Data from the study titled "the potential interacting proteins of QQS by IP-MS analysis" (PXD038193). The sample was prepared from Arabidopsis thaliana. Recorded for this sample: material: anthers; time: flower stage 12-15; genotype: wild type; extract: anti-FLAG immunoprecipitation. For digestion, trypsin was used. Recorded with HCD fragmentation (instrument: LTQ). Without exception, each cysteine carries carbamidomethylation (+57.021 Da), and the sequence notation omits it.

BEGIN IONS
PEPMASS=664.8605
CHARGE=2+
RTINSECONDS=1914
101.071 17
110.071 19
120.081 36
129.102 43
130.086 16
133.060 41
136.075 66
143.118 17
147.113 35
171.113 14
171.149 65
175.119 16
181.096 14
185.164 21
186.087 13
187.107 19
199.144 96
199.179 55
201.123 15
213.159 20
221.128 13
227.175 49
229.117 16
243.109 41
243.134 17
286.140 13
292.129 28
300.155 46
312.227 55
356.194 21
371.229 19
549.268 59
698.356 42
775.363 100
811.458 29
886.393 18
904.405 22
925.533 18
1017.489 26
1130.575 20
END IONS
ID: VVLLEPEPSSMK (firm, 99%)
Modifications: none | Monoisotopic mass: 1327.7057 Da | Mass error: +0.5 ppm | Cleavages seen: 6 of 11 | From protein: Serine/threonine-protein phosphatase 7 (PP7, Q9FN02) | Residues: 219-230 | Order taken from the database: P6-E7, P8-M11
Assignments: {"y(1)-H2O": 129.10, "y(1)-NH3": 130.09, "y(1)": 147.11, "a(2)": 171.15, "b(2)": 199.14, "b(3)": 312.23, "y(5)": 549.27, "y(7)": 775.36, "y(8)-H2O": 886.39, "y(8)": 904.41, "y(9)": 1017.49, "y(10)": 1130.58}